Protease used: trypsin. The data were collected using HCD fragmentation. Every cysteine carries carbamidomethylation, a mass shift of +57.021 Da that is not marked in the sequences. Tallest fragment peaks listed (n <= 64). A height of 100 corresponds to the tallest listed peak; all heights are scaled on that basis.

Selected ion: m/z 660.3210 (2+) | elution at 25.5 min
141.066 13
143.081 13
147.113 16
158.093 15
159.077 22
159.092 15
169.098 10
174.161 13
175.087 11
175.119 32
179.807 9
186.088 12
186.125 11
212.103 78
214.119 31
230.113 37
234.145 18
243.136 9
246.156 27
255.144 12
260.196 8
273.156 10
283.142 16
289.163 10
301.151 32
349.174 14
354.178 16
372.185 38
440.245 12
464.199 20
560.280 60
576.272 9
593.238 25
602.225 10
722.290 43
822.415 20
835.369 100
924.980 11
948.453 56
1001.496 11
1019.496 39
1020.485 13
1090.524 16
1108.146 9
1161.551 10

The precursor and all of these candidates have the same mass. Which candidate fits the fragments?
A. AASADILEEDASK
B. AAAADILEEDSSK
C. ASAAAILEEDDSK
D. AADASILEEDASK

Candidate C: ASAAAILEEDDSK. Matches (b and y ions) = 7 for A, 4 for B, 15 for C and 3 for D.

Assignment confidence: 99%
Interpreted peaks:
ion	m/z
b2-18	141.07
internal AA	143.08
y1	147.11
b2	159.08
b3-18	212.10
internal AAA	214.12
b3	230.11
y2	234.15
internal LE	243.14
a4	273.16
b4-18	283.14
b4	301.15
y3	349.17
b5-18	354.18
b5	372.19
y4	464.20
y5	593.24
y6	722.29
y7	835.37
y8	948.45
y9	1019.50
y10	1090.52
y11	1161.55